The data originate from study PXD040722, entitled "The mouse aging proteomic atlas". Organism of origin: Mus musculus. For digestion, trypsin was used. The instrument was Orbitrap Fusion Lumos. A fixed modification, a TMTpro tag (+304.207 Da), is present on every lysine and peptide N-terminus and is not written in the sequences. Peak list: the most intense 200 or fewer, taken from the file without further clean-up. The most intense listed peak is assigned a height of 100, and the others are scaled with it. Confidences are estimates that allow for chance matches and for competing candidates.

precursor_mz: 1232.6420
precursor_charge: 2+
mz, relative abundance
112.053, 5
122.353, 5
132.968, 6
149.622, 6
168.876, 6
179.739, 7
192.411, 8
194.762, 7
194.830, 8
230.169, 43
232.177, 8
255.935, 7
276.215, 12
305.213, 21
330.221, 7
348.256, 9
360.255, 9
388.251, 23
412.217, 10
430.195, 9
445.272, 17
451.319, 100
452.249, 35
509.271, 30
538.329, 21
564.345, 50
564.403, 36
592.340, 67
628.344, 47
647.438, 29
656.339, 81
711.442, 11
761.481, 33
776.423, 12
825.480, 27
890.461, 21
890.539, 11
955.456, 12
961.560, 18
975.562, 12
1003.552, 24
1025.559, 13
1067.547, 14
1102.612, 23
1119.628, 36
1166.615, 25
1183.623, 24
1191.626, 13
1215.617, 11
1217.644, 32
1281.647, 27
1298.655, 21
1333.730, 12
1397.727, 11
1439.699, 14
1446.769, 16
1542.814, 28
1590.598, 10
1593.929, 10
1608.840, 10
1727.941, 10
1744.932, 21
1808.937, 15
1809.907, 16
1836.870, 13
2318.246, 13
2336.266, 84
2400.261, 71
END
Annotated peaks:
  451.319 y1
  564.403 y2
  711.442 y3
  825.480 y4
  1025.559 y6
  1183.623 y8
  1298.655 y9
  1397.727 y10
  1808.937 y14
  452.249 b1
  509.271 b2
  656.339 b3
  1067.547 b7
  1166.615 b8
  1281.647 b9
  1439.699 b11
  647.438 y3-CH4SO
  761.481 y4-CH4SO
  961.560 y6-CH4SO
  1119.628 y8-CH4SO
  1333.730 y10-CH4SO
  1744.932 y14-CH4SO
  445.272 b2-CH4SO
  592.340 b3-CH4SO
  776.423 b5-CH4SO
  890.461 b6-CH4SO
  1003.552 b7-CH4SO
  1102.612 b8-CH4SO
  1217.644 b9-CH4SO
  1836.870 b15-CH4SO
  628.344 a3
  412.217 int(PSNI)
  305.213 tag ion
Likeliest peptide: M(ox)GFPSNIVDSAAENM(ox)IK
Match confidence: near certain
Mods: oxidation on M1 and oxidation on M15; Chemical formula: C94[13C]14H176N22[15N]4O34S2; Calculated mass: 2463.2635 Da; Precursor error: +2.4 ppm; Explained intensity: 61%; Bond coverage: 11 of 16; Precursor neutral mass: 2463.269 Da; Stretches of unproven order: P4-I7, S10-A11, A12-E13